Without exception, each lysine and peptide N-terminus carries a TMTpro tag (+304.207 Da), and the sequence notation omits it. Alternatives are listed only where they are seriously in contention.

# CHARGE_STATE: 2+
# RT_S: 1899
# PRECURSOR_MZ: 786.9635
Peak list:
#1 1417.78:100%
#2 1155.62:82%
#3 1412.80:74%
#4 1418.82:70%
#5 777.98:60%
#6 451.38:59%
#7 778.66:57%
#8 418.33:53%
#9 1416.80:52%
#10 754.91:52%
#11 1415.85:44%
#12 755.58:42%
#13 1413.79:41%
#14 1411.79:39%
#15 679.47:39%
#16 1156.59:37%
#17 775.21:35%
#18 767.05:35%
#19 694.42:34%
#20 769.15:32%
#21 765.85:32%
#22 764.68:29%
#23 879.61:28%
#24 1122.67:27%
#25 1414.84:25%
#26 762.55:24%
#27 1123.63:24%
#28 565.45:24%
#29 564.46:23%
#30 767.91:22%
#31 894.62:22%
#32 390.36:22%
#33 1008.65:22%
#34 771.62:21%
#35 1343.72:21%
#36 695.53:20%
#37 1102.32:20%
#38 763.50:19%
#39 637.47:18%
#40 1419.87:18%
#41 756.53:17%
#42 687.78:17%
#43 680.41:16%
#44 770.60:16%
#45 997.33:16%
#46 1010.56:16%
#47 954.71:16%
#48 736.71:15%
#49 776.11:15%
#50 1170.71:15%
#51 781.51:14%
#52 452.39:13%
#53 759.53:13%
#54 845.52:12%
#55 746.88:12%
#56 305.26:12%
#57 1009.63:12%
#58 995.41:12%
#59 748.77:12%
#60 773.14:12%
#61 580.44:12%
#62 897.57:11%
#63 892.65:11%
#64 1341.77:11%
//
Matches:
1. IFNLSGGEK [0.99]
PTMs: only the fixed ones; Formula: C59[13C]14H119N13[15N]4O20; Calculated monoisotopic mass: 1571.9168 Da; Share of listed intensity explained: 34%; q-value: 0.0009; Measured neutral mass: 1571.912 Da; Order taken from the database: none
Ions assigned:
* 390.36 = a1
* 418.33 = b1
* 451.38 = y1
* 452.39 = y1 iso1
* 565.45 = b2
* 580.44 = y2
* 637.47 = y3
* 679.47 = b3
* 680.41 = b3 iso1
* 694.42 = y4
* 695.53 = y4 iso1
* 777.98 = p-H2O++
* 781.51 = y5
* 879.61 = b5
* 894.62 = y6
* 1008.65 = y7
* 1009.63 = y7 iso1
* 1122.67 = b8
* 1155.62 = y8
* 1156.59 = y8 iso1

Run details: Sample source (organism): Homo sapiens. Sample details: strain: HEK293T; material: cultured cells; extract: AHA-labelled newly synthesized proteins, streptavidin enrichment. The digestion used trypsin. Spectra were recorded on Orbitrap Fusion Lumos using CID fragmentation. Fragments were measured at unit resolution, so match them within 0.5 m/z.